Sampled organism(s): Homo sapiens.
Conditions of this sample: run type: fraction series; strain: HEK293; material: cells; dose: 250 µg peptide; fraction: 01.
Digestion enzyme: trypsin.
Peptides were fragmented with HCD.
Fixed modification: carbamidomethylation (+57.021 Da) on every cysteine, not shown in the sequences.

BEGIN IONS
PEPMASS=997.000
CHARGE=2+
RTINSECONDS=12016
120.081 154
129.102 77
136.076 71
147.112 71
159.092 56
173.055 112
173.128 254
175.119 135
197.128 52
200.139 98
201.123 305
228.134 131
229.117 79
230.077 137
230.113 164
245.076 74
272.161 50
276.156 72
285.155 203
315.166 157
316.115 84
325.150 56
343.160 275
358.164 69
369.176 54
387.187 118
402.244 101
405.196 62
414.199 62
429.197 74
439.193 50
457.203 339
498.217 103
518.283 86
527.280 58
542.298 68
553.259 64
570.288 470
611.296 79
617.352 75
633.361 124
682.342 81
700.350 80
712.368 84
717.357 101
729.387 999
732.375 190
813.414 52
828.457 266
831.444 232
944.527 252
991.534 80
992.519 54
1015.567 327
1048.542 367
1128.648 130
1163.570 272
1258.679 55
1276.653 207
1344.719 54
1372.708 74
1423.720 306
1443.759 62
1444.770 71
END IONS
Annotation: 175.12 y1 | 402.24 y3 | 729.39 y6 | 828.46 y7 | 1048.54 y9 | 1163.57 y10 | 1276.65 y11 | 1423.72 y12 | 712.37 y12++ | 173.06 b1 | 230.08 b2 | 343.16 b3 | 457.20 b4 | 570.29 b5 | 717.36 b6 | 325.15 b3-H2O | 439.19 b4-H2O | 553.26 b5-NH3 | 813.41 b7-NH3 | 315.17 a3 | 197.13 internal-VP | 200.14 internal-IN-CO | 201.12 internal-LD-CO | 228.13 internal-IN | 229.12 internal-LD | 285.16 internal-GIN | 120.08 imm F | 136.08 imm Y
Sequences that fit:
* [Carbamyl]-EGINIFLDGYVPTENLR, 99%
Calculated monoisotopic mass: 1991.9953 Da; Bond coverage: 12 of 16; Protein: ATP-binding cassette sub-family E member 1 (ABCE1, P61221); Taxon: Homo sapiens; Observed mass: 1991.985 Da